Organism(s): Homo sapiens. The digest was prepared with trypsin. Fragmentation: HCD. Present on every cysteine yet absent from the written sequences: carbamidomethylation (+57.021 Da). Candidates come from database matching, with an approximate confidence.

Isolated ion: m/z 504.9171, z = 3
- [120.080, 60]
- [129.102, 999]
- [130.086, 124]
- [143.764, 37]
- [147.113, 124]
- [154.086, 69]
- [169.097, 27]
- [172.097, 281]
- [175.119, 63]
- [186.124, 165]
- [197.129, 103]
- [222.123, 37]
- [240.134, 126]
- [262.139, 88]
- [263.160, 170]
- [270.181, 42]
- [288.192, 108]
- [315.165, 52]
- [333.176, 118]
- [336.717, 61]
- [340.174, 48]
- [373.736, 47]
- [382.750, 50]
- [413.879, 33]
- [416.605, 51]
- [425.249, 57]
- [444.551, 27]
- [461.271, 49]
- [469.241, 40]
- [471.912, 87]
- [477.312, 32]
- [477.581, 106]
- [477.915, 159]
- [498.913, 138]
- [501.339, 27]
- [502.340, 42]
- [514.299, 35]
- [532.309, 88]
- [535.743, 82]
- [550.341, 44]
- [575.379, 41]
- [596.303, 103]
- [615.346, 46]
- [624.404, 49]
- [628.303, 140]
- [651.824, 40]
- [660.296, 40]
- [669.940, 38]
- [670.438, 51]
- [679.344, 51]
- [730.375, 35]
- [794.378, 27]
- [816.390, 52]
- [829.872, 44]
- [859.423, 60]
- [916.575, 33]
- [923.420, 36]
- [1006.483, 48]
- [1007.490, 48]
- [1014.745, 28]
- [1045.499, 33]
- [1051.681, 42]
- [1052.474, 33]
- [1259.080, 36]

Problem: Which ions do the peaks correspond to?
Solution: 147.113 [y1] | 262.139 [y2] | 333.176 [y3] | 461.271 [y4] | 532.309 [y5] | 679.344 [y6] | 340.174 [y6++] | 794.378 [y7] | 923.420 [y8] | 535.743 [y9++] | 628.303 [y11++] | 315.165 [b3] | 1052.474 [b9] | 129.102 [y1-H2O] | 130.086 [y1-NH3] | 514.299 [y5-H2O] | 615.346 [y6-CH4SO] | 730.375 [y7-CH4SO] | 1006.483 [y9-CH4SO] | 596.303 [y11-CH4SO++] | 240.134 [b2-H2O] | 425.249 [b4-H2O] | 816.390 [b7-H2O] | 498.913 [precursor-H2O+++] | 120.080 [immonium F] | 1007.490 [y9-CH4SO 13C]

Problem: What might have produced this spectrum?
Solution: {"EKGKFEDM[Oxidation]AKADK": "99%"}